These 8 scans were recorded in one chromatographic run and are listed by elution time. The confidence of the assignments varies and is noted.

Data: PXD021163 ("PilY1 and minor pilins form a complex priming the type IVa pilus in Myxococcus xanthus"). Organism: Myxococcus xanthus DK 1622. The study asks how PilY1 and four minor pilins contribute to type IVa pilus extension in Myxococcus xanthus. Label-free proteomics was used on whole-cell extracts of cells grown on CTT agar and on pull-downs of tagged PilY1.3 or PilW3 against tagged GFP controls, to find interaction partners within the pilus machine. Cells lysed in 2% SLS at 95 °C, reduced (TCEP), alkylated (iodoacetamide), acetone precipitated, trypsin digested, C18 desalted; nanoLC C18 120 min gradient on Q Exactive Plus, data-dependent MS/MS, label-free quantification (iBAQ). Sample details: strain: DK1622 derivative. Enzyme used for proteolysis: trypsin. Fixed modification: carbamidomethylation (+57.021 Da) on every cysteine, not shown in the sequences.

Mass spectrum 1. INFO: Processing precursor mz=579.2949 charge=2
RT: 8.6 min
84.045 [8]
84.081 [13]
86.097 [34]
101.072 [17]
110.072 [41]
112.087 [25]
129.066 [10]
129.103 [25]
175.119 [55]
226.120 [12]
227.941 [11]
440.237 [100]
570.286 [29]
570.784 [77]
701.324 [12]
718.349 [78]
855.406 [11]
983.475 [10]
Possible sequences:
- RGELFDHQR (high, 90%)
Elemental formula: C49H76N18O15
Residues whose order the peaks leave open: R1-D6
Assignments: 84.045 [imm E-18], 86.097 [imm L/I], 101.072 [imm Q], 110.072 [imm H], 112.087 [imm R-17], 175.119 [y1], 440.237 [y3], 570.286 [p-18^2+], 570.784 [p-17^2+], 701.324 [b6-17], 718.349 [b6], 855.406 [b7], 983.475 [b8]

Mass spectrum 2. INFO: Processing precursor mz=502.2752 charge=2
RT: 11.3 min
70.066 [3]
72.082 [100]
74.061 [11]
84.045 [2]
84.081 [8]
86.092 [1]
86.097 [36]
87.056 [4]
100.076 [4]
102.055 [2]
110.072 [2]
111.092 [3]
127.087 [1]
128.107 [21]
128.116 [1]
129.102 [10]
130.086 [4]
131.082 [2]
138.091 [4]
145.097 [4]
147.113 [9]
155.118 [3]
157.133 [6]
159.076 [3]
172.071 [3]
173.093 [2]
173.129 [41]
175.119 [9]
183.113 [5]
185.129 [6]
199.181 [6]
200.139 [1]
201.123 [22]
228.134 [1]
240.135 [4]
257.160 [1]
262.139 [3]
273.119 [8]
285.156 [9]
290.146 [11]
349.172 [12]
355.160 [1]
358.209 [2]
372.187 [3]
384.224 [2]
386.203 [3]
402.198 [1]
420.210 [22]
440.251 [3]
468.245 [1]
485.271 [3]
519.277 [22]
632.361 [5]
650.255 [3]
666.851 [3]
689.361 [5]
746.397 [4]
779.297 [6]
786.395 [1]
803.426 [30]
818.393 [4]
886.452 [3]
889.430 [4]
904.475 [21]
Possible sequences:
- VTGNIVASDK (very high, 99%)
Elemental formula: C42H74N12O16
Residues whose order the peaks leave open: none
Assignments: 72.082 [imm V], 74.061 [imm T], 84.081 [imm K-17], 86.097 [imm L/I], 87.056 [imm N], 129.102 [y1-18], 130.086 [y1-17], 131.082 [int. TG-28], 147.113 [y1], 159.076 [int. TG], 172.071 [int. GN], 173.129 [a2], 183.113 [b2-18], 200.139 [int. NI-28], 201.123 [b2], 228.134 [int. NI], 240.135 [b3-18], 262.139 [y2], 273.119 [int. TGN], 285.156 [int. GNI], 349.172 [y3], 355.160 [b4-17], 372.187 [b4], 384.224 [int. GNIV], 386.203 [int. TGNI], 402.198 [y4-18], 420.210 [y4], 468.245 [b5-17], 485.271 [b5], 519.277 [y5], 632.361 [y6], 746.397 [y7], 786.395 [y8-17], 803.426 [y8], 904.475 [y9]

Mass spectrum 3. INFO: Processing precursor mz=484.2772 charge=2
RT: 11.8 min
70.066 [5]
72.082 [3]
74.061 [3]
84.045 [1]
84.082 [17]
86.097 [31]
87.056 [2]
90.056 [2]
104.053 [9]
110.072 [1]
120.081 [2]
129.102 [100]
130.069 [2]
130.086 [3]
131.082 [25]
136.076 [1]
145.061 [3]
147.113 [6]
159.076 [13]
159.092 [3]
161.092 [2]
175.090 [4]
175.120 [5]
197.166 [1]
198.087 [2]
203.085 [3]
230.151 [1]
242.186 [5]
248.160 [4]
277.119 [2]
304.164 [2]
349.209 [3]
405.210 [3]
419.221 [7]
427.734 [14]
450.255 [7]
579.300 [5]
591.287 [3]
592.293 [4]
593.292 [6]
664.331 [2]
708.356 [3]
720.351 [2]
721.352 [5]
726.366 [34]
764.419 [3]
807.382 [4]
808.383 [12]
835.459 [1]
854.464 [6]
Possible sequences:
- IKFETTTK (very high, 99%)
Elemental formula: C44H74N10O14
Residues whose order the peaks leave open: none
Assignments: 74.061 [imm T], 84.045 [imm E-18], 84.082 [imm K-17], 86.097 [imm L/I], 120.081 [imm F], 129.102 [y1-18], 130.086 [y1-17], 147.113 [y1], 230.151 [y2-18], 242.186 [b2], 248.160 [y2], 349.209 [y3], 405.210 [int. KFE], 419.221 [y7-17^2+], 427.734 [y7^2+], 450.255 [y4], 579.300 [y5], 708.356 [y6-18], 726.366 [y6], 854.464 [y7]

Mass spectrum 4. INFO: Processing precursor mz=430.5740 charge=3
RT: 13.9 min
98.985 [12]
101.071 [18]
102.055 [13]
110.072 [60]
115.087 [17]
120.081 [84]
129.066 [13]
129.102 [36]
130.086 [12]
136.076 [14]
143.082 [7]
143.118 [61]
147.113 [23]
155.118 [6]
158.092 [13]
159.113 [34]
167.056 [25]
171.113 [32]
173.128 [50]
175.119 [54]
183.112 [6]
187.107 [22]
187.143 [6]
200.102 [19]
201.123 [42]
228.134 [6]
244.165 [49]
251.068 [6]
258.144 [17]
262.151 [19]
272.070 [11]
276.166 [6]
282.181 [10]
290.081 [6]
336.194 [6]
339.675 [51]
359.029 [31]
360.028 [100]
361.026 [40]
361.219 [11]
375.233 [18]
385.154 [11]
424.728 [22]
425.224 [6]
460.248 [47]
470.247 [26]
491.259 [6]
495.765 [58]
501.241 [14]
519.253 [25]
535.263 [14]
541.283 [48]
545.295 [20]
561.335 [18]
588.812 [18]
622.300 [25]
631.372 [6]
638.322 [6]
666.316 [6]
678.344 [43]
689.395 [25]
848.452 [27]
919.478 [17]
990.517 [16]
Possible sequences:
- LSVAAGLHAGHTR (very high, 99%)
Elemental formula: C55H92N20O16
Residues whose order the peaks leave open: G6-L7, G10-H11
Assignments: 101.071 [int. AG-28], 110.072 [imm H], 115.087 [int. AA-28], 129.066 [int. AG], 143.082 [int. AA], 143.118 [int. VA-28], 158.092 [y1-17], 159.113 [int. SV-28], 171.113 [int. VA], 173.128 [a2], 175.119 [y1], 183.112 [b2-18], 187.107 [int. SV], 200.102 [int. AAG], 201.123 [b2], 258.144 [int. SVA], 276.166 [y2], 282.181 [b3-18], 339.675 [y6^2+], 424.728 [y8^2+], 460.248 [y9^2+], 470.247 [y4], 495.765 [y10^2+], 541.283 [y5], 545.295 [y11^2+], 588.812 [y12^2+], 678.344 [y6], 848.452 [y8], 919.478 [y9], 990.517 [y10]

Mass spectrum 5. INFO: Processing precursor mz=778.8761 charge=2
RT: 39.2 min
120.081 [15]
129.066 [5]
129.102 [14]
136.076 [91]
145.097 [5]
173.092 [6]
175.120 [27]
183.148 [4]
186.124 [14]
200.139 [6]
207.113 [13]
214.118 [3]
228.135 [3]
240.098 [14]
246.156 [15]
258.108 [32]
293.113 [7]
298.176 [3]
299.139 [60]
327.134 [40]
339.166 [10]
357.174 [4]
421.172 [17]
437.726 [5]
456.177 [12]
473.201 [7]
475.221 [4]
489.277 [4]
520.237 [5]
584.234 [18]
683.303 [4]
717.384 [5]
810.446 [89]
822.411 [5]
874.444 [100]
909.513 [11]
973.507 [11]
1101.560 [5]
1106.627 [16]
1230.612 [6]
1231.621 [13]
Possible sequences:
- YYEQVPLNLM(ox)DR (high, 90%)
Elemental formula: C69H105N17O22S
Residues whose order the peaks leave open: P6-D11
Assignments: 136.076 [imm Y], 175.120 [y1], 200.139 [int. QV-28], 228.135 [int. QV], 240.098 [int. EQ-18], 258.108 [int. EQ], 293.113 [int. YE], 299.139 [a2], 327.134 [b2], 339.166 [int. EQV-18], 357.174 [int. EQV], 421.172 [int. YEQ], 437.726 [y7^2+], 456.177 [b3], 520.237 [int. YEQV], 584.234 [b4], 683.303 [b5], 810.446 [y7-64], 874.444 [y7], 909.513 [y8-64], 973.507 [y8], 1101.560 [y9], 1230.612 [y10]

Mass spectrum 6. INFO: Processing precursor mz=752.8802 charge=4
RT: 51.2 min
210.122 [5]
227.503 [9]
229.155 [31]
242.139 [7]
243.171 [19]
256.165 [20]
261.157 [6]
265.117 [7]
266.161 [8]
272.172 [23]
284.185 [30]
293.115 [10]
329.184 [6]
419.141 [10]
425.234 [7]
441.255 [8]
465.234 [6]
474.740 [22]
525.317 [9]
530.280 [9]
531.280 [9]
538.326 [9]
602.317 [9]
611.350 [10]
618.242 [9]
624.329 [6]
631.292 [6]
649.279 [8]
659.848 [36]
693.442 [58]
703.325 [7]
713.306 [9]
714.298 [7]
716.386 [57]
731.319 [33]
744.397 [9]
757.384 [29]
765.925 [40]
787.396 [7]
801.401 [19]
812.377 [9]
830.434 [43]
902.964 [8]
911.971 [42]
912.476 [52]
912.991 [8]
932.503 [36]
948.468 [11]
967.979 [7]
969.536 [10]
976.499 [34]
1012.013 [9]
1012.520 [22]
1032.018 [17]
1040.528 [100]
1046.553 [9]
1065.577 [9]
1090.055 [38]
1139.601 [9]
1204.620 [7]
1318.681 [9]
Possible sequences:
- AQSSDEIVVGAEYEVLANTRLGASYTHK (high, 90%)
Elemental formula: C130H206N36O46
Residues whose order the peaks leave open: A1-E6, N18-K28
Assignments: 256.165 [int. VVG], 265.117 [int. YT], 266.161 [y2-18], 293.115 [int. EY], 329.184 [int. LGAS], 419.141 [int. SSDE], 530.280 [y4-18], 618.242 [b6], 624.329 [y11^2+], 659.848 [y12^2+], 703.325 [a7], 713.306 [b7-18], 714.298 [b7-17], 716.386 [y13^2+], 731.319 [b7], 765.925 [y14^2+], 812.377 [b8-18], 830.434 [y15^2+], 902.964 [y16-18^2+], 911.971 [y16^2+], 912.476 [y16^2+ M+1], 967.979 [y17-17^2+], 976.499 [y17^2+], 1012.013 [y18^2+], 1032.018 [y19-17^2+], 1040.528 [y19^2+], 1090.055 [y20^2+], 1139.601 [y21^2+], 1318.681 [y12]

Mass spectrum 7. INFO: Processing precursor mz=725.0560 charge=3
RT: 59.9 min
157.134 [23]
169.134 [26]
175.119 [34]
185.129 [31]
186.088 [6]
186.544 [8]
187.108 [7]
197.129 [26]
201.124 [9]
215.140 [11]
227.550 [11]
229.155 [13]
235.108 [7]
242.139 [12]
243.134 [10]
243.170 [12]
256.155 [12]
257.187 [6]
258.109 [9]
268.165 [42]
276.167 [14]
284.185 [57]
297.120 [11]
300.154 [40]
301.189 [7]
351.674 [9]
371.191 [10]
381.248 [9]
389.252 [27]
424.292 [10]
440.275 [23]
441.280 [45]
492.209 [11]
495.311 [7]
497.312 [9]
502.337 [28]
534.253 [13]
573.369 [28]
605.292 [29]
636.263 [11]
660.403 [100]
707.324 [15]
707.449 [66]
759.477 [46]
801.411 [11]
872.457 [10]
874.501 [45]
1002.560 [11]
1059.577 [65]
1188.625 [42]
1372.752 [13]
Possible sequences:
- LADAYAPVAIEGQDVSALLTR (very high, 99%)
Elemental formula: C96H157N25O32
Residues whose order the peaks leave open: L1-A2, P7-V8
Assignments: 157.134 [a2], 169.134 [int. PV-28], 175.119 [y1], 185.129 [b2], 186.088 [int. GQ], 187.108 [int. VS], 197.129 [int. PV], 215.140 [int. LT], 235.108 [int. AY], 243.134 [int. IE], 258.109 [int. ADA], 268.165 [int. APV], 276.167 [y2], 300.154 [b3], 371.191 [b4], 381.248 [int. PVAI], 389.252 [y3], 502.337 [y4], 534.253 [b5], 573.369 [y5], 605.292 [b6], 660.403 [y6], 759.477 [y7], 801.411 [b8], 872.457 [b9], 874.501 [y8], 1002.560 [y9], 1059.577 [y10], 1188.625 [y11], 1372.752 [y13]

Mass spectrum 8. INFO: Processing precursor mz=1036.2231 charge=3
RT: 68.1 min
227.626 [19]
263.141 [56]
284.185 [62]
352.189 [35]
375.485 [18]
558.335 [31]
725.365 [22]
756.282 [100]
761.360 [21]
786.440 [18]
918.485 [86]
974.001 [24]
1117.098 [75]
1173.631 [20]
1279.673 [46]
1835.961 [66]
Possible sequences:
- TTTINMVLGVLQPTSGTIHIQDLDLAAQR (low, 60%)
Assignments: 558.335 [y5], 786.440 [y7], 918.485 [y17^2+], 974.001 [y18-17^2+], 1117.098 [y21^2+], 1173.631 [y22^2+], 1279.673 [y11], 1835.961 [y17]